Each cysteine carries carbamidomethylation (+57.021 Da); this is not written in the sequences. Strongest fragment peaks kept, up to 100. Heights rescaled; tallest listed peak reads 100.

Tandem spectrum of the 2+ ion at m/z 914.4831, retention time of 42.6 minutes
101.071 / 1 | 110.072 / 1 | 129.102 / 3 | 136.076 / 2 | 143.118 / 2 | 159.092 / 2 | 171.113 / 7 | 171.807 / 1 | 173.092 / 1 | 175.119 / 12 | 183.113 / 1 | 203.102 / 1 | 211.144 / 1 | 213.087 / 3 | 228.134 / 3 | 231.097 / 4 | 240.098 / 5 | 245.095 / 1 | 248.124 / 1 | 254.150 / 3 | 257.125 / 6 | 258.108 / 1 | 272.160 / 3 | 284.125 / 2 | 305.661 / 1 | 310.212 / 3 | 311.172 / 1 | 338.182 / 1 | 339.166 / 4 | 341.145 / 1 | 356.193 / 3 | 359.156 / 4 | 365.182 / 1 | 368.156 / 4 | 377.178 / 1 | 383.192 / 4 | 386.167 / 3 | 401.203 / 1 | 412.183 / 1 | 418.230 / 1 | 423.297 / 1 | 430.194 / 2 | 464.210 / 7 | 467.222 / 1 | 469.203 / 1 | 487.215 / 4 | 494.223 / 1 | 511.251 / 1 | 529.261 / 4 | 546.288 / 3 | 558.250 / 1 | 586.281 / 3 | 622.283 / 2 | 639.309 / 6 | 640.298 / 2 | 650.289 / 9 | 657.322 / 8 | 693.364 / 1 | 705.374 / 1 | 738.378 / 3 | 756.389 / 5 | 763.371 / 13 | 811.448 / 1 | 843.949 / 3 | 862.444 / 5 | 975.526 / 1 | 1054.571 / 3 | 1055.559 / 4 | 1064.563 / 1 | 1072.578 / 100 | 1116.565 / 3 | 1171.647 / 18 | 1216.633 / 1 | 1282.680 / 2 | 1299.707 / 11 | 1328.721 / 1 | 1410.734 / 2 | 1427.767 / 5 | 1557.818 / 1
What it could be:
  VATEQQVPLVLWSSDR 99%
Mods: none
Formula: C81H130N22O26
Calculated mass: 1826.9527 Da
Precursor mass error: -0.6 ppm
Intensity explained: 86%
Bonds covered: 13 of 15
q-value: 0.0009
Protein: V-type proton ATPase subunit S1 (Atp6ap1, Q9R1Q9)
Residues: 33-48
Neutral mass: 1826.952 Da
Marked peaks:
| m/z | ion |
|---|---|
| 175.119 | y1 |
| 377.178 | y3 |
| 464.210 | y4 |
| 650.289 | y5 |
| 763.371 | y6 |
| 862.444 | y7 |
| 975.526 | y8 |
| 1072.578 | y9 |
| 1171.647 | y10 |
| 1299.707 | y11 |
| 1427.767 | y12 |
| 171.113 | b2 |
| 272.160 | b3 |
| 401.203 | b4 |
| 529.261 | b5 |
| 657.322 | b6 |
| 756.389 | b7 |
| 1054.571 | y9-H2O |
| 1055.559 | y9-NH3 |
| 1282.680 | y11-NH3 |
| 1410.734 | y12-NH3 |
| 705.374 | y12-H2O^2+ |
| 254.150 | b3-H2O |
| 383.192 | b4-H2O |
| 511.251 | b5-H2O |
| 639.309 | b6-H2O |
| 640.298 | b6-NH3 |
| 738.378 | b7-H2O |
| 143.118 | a2 |
| 173.092 | int(AT) |
| 203.102 | int(TE-CO) |
| 211.144 | int(PL) |
| 213.087 | int(TE-H2O) |
| 228.134 | int(QV) |
| 231.097 | int(TE) |
| 240.098 | int(EQ-H2O) |
| 257.125 | int(QQ) |
| 258.108 | int(EQ) |
| 310.212 | int(VPL) |
| 341.145 | int(TEQ-H2O) |
| 356.193 | int(QQV) |
| 359.156 | int(TEQ) |
| 368.156 | int(EQQ-H2O) |
| 386.167 | int(EQQ) |
| 423.297 | int(PLVL) |
| 430.194 | int(ATEQ) |
| 487.215 | int(TEQQ) |
| 101.071 | immonium Q |
| 159.092 | immonium W |

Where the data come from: Sampled organism(s): Mus musculus. The sample: strain: NIH3T3; material: cell lysate; extract: biotinylated 20(S)-hydroxycholesterol probe pulldown. For digestion, trypsin was used. The technique used to fragment the peptides was HCD.